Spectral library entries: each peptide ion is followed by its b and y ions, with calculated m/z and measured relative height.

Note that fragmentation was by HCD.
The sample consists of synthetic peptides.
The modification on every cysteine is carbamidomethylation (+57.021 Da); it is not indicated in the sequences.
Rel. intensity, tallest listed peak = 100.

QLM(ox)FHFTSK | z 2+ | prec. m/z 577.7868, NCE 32
(147.11,53) y1 | (234.14,89) y2 | (242.15,24) b2 | (310.16,8) y5++ | (335.19,79) y3 | (383.70,13) y6++ | (389.19,11) b3 | (457.22,32) y7++ |
(482.26,100) y4 | (504.73,5) b8++ | (513.76,18) y8++ | (536.25,3) b4 | (619.32,79) y5 | (673.31,5) b5 | (766.39,63) y6 | (820.38,3) b6 |
(913.42,50) y7 | (921.43,3) b7 | (1008.46,5) b8 | (1026.51,11) y8

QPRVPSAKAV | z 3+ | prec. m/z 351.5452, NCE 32
(118.09,100) y1 | (189.12,52) y2 | (286.67,32) y6++ | (317.22,56) y3 | (382.22,16) b3 | (388.26,28) y4 | (432.76,28) b8++ | (462.78,8) y9++ |
(468.27,84) b9++ | (475.29,52) y5 | (481.29,12) b4 | (572.34,28) y6 | (578.34,4) b5 | (736.41,52) b7

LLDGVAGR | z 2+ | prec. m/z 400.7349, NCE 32
(175.12,11) y1 | (227.18,11) b2 | (232.14,3) y2 | (303.18,12) y3 | (342.20,2) b3 | (402.25,4) y4 | (459.27,67) y5 | (574.29,100) y6 |
(687.38,22) y7

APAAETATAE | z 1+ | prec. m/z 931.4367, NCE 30
(169.10,54) b2 | (240.13,91) b3 | (311.17,45) b4 | (440.21,85) b5 | (541.26,100) b6 | (612.30,69) b7 | (713.35,43) b8

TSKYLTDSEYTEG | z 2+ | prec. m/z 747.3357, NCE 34
(189.09,38) b2 | (205.08,59) y2 | (306.13,83) y3 | (317.18,45) b3 | (448.72,14) b8++ | (469.19,10) y4 | (480.25,100) b4 | (513.24,7) b9++ |
(593.33,72) b5 | (645.30,10) b11++ | (694.38,31) b6 | (809.40,48) b7 | (896.44,24) b8 | (1025.48,93) b9 | (1188.54,24) b10

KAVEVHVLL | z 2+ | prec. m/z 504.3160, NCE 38
(132.10,5) y1 | (200.14,5) b2 | (245.19,18) y2 | (299.21,5) b3 | (332.69,100) b6++ | (382.23,10) b7++ | (428.25,8) b4 | (481.31,9) y4 |
(527.32,63) b5 | (580.38,2) y5 | (664.38,76) b6 | (709.42,1) y6 | (763.45,11) b7 | (808.49,1) y7 | (879.53,2) y8

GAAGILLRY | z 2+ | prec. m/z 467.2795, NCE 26
(129.07,24) b2 | (182.08,6) y1 | (200.10,15) b3 | (257.12,24) b4 | (338.18,11) y2 | (339.22,6) y5++ | (367.73,1) y6++ | (370.21,17) b5 |
(376.74,2) b8++ | (403.25,8) y7++ | (451.27,33) y3 | (483.29,5) b6 | (564.35,100) y4 | (596.38,1) b7 | (677.43,21) y5 | (734.46,67) y6 |
(752.48,7) b8 | (805.49,37) y7

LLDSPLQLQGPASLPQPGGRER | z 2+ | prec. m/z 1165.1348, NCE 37
(175.12,18) y1 | (227.18,10) b2 | (304.16,6) y2 | (342.20,8) b3 | (429.23,10) b4 | (460.26,2) y3 | (517.28,2) y4 | (526.29,9) b5 |
(574.31,2) y5 | (632.84,4) y12++ | (639.37,6) b6 | (661.35,5) y13++ | (671.36,12) y6 | (725.38,3) y14++ | (767.43,9) b7 | (781.92,5) y15++ |
(799.42,2) y7 | (845.95,5) y16++ | (896.47,16) y8 | (951.02,16) y18++ | (994.54,100) y19++ | (1009.55,5) y9 | (1052.05,5) y20++ | (1065.59,2) b10 |
(1096.59,3) y10 | (1108.59,5) y21++ | (1264.68,5) y12 | (1321.70,11) y13 | (1449.76,5) y14 | (1562.84,3) y15

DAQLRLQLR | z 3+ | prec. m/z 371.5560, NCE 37
(175.12,100) y1 | (187.07,16) b2 | (288.20,35) y2 | (343.23,18) y5++ | (399.77,76) y6++ | (416.26,31) y3 | (463.80,51) y7++ | (499.32,14) y8++ |
(529.35,48) y4

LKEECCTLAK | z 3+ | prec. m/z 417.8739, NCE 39
(147.11,81) y1 | (218.15,100) y2 | (242.19,18) b2 | (331.23,33) y3 | (371.23,16) b3 | (432.28,31) y4 | (500.27,6) b4 | (592.31,12) y5 |
(660.30,3) b5 | (752.34,5) y6 | (881.39,4) y7 | (1010.43,4) y8

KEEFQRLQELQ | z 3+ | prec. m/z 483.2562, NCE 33
(147.08,27) y1 | (258.14,3) b2 | (260.16,2) y2 | (387.19,4) b3 | (409.71,5) b6++ | (466.25,8) b7++ | (530.28,32) b8++ | (531.29,5) y8++ |
(534.26,1) b4 | (594.80,100) b9++ | (595.81,16) y9++ | (651.35,23) b10++ | (1188.60,2) b9